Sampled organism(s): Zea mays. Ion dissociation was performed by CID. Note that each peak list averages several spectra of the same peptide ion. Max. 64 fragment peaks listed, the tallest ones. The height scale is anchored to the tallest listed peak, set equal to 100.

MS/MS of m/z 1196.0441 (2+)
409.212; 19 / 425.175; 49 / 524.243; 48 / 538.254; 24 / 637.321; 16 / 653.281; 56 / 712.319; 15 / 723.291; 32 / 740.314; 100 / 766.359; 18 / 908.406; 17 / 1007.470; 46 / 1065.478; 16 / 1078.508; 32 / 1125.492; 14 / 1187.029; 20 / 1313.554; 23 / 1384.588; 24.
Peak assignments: 409.212: y3, 538.254: y4, 637.321: y5, 766.359: y6, 1125.492: y9, 1313.554: y11, 1384.588: y12, 1065.478: y19++, 425.175: b3, 524.243: b4, 653.281: b5, 740.314: b6, 908.406: b8, 1007.470: b9, 1078.508: b10, 723.291: b6-NH3, 712.319: a6, 1187.029: prec-H2O++
Ranking:
* NFYVESPAVAGMTEEEVEAYR, probability 99%
Theoretical neutral mass: 2390.0736 Da; Bond coverage: 13 of 20; Residues the ladder does not order: N1-F2, P7-A8, G11-M12, T13-E15, A19-R21